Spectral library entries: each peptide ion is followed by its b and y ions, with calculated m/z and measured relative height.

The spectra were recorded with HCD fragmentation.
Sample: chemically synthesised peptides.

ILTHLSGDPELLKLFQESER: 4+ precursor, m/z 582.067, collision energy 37
175.119: 0.38 y1, 227.175: 0.28 b2, 391.194: 0.33 y3,
398.185: 0.04 y6++, 419.227: 0.07 b8++, 465.282: 0.24 b4,
496.940: 0.14 y12+++, 518.775: 0.44 y8++, 520.236: 0.43 y4,
532.275: 0.06 b10++, 554.290: 0.12 y14+++, 575.317: 0.23 y9++,
578.366: 0.18 b5, 583.300: 0.28 y15+++, 631.859: 0.18 y10++,
648.295: 0.35 y5, 665.398: 0.07 b6, 666.681: 0.04 y17+++,
696.380: 0.19 y11++, 744.906: 0.36 y12++, 795.363: 0.98 y6,
837.446: 0.66 b8, 874.447: 0.13 y15++, 908.447: 1.00 y7,
930.989: 0.08 y16++, 934.499: 0.05 b9, 1036.542: 0.42 y8,
1063.542: 0.14 b10, 1149.626: 0.17 y9, 1176.626: 0.09 b11,
1262.710: 0.06 y10

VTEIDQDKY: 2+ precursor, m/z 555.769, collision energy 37
182.081: 0.21 y1, 201.123: 0.75 b2, 310.176: 0.89 y2,
330.166: 0.15 b3, 425.203: 0.55 y3, 553.262: 0.44 y4,
668.289: 1.00 y5, 781.373: 0.68 y6, 910.415: 0.65 y7,
1011.463: 0.53 y8

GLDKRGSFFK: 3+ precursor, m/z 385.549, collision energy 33
147.113: 1.00 y1, 171.113: 0.33 b2, 286.140: 0.04 b3,
294.181: 0.29 y2, 371.206: 0.08 y6++, 431.233: 0.04 b8++,
435.253: 0.71 y7++, 441.250: 0.04 y3, 492.767: 0.88 y8++,
585.303: 0.06 y5, 714.389: 0.05 b7, 741.404: 0.14 y6,
861.458: 0.09 b8

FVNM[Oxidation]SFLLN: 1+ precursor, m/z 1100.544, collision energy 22
361.187: 0.03 b3, 506.297: 0.04 y4, 508.222: 0.10 b4,
593.329: 0.02 y5, 595.254: 0.09 b5, 740.365: 0.03 y6,
742.323: 0.29 b6, 854.408: 0.17 y7, 855.407: 0.61 b7,
968.491: 1.00 b8

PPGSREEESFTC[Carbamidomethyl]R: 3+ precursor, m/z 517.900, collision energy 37
175.119: 0.06 y1, 335.150: 0.01 y2, 436.197: 0.05 y3,
583.266: 0.03 y4, 607.267: 0.01 y9++, 650.783: 0.02 y10++,
670.298: 0.10 y5, 679.294: 0.24 y11++, 689.291: 0.01 b12++,
727.820: 1.00 y12++, 799.340: 0.04 y6, 928.383: 0.02 y7,
1057.426: 0.03 y8